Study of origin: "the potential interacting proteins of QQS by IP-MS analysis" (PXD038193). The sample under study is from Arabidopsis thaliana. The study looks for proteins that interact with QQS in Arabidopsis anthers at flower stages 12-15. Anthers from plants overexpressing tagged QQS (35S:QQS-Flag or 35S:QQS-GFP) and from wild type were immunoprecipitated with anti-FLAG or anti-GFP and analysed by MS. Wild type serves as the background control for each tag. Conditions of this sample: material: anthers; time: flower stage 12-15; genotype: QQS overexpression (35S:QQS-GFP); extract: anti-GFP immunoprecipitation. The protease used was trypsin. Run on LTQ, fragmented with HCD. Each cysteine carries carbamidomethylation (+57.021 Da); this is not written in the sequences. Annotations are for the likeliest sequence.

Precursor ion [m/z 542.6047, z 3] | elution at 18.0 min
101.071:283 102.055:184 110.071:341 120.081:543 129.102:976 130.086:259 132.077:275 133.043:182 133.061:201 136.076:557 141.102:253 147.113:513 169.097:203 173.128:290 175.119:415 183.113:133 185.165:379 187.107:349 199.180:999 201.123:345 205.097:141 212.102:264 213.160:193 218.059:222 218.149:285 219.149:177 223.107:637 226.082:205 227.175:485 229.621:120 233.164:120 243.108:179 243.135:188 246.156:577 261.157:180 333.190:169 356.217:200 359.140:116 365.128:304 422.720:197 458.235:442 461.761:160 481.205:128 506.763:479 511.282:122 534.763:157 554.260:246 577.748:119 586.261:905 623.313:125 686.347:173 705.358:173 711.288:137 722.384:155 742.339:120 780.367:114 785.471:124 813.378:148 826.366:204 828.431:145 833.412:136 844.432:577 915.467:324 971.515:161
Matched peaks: y1 (147.113), y2 (218.149), y7 (742.339), y8 (813.378), y11^2 (586.261), b2 (227.175), b3 (356.217), y1-H2O (129.102), y1-NH3 (130.086), y2-NH3 (201.123), y11-CH4SO^2 (554.260), y11-NH3^2 (577.748), a2 (199.180), internal-PNM[Oxidation] (359.140), immonium E (102.055), immonium H (110.071)
Best candidate: LLEVPNM[Oxidation]AANSHDAK (99%)
Modifications: oxidation on M7; Chemical formula: C68H112N20O24S; Neutral mass: 1624.792 Da; Order taken from the database: P5-M7, A9-D13